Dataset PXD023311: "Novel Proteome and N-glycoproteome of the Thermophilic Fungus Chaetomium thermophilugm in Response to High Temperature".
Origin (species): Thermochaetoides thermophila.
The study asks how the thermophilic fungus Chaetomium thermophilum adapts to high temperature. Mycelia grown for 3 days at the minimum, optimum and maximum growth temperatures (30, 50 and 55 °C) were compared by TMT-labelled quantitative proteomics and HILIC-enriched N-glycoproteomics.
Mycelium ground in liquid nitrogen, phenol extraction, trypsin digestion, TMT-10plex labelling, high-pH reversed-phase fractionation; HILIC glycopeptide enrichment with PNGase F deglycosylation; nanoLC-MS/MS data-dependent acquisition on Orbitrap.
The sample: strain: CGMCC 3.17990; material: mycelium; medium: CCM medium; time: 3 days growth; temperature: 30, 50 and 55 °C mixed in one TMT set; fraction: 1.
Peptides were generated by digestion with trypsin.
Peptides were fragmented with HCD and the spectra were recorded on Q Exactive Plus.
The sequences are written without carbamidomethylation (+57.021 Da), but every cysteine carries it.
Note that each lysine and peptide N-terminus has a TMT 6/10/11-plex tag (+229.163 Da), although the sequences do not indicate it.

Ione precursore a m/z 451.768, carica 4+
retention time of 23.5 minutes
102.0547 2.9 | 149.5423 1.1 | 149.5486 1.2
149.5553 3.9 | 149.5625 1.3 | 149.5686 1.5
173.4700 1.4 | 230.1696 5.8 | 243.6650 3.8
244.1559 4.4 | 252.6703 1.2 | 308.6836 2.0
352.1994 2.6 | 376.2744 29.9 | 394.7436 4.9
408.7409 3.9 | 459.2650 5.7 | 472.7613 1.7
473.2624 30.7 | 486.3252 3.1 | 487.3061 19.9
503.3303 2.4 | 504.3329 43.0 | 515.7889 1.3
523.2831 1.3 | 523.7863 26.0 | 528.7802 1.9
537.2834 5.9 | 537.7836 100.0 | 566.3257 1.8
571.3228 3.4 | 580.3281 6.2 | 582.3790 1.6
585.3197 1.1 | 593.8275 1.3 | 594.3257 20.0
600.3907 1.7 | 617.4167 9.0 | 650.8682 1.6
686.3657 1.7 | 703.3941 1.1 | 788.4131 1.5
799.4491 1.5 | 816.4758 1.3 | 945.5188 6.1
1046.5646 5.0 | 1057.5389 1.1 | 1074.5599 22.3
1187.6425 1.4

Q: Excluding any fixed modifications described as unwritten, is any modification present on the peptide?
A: None.

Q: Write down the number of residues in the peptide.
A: Peptide length = 11 residues.

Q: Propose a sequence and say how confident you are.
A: RTESIEEILQK
Certainty: 0.99
Runners-up: none in contention

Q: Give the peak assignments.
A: y1 = 376.2744, y2 = 504.3329, y2^2 = 252.6703, y3 = 617.4167, b3^2 = 308.6836, b4 = 703.3941, b4^2 = 352.1994, b5 = 816.4758, b5^2 = 408.7409, b6 = 945.5188, b6^2 = 473.2624, b7 = 1074.5599, b7^2 = 537.7836, b8 = 1187.6425, b8^2 = 594.3257, b9^2 = 650.8682, y2-H2O = 486.3252, y2-NH3 = 487.3061, y2-NH3^2 = 244.1559, y3-NH3 = 600.3907, b4-NH3 = 686.3657, b5-NH3 = 799.4491, b7-NH3 = 1057.5389, b7-H2O^2 = 528.7802, b8-H2O^2 = 585.3197, a7 = 1046.5646, imm. E = 102.0547, tag ion = 230.1696

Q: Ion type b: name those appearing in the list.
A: b3, b4, b5, b6, b7, b8 and b9.

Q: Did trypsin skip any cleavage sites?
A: missed=1; after R1.

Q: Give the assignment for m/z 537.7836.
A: m/z 537.7836 corresponds to b7^2, i.e. the first 7 residues (RTESIEE), charge 2+.